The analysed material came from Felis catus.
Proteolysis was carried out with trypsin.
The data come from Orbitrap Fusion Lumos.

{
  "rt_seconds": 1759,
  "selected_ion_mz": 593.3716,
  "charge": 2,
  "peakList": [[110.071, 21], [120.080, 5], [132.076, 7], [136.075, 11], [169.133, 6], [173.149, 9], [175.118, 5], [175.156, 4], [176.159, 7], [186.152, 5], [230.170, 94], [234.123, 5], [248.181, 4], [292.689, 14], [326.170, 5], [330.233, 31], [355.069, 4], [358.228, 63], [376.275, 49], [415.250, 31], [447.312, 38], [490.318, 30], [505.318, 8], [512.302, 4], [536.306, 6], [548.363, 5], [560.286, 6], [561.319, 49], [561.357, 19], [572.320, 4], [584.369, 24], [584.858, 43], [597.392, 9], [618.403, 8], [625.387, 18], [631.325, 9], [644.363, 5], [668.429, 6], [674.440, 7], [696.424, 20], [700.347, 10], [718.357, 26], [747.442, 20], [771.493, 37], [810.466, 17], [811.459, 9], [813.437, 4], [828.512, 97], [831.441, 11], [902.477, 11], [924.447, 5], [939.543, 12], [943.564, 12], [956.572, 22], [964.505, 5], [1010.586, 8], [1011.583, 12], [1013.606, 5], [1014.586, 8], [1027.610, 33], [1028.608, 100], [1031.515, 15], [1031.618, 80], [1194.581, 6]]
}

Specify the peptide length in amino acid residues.
It has 7 residues.

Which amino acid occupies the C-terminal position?
It is lysine (K).

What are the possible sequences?
(tmt)-QGPLANK(tmt), 99%

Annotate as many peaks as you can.
* 230.170 = tag ion
* 330.233 = a1
* 358.228 = b1
* 376.275 = y1
* 415.250 = b2
* 490.318 = y2
* 512.302 = b3
* 561.357 = y3
* 584.369 = p-H2O(2+)
* 584.858 = p-NH3(2+)
* 597.392 = a4
* 625.387 = b4
* 668.429 = a5
* 674.440 = y4
* 696.424 = b5
* 771.493 = y5
* 810.466 = b6
* 828.512 = y6
Likely also present: (tmt)-ESGGASLAEYHAK(tmt), 3+, precursor 593.32. Ions: y2 447.312, b4 560.286, b5 631.325, b6 718.357, b7 831.441, b8 902.477, b9 1031.515, b10 1194.581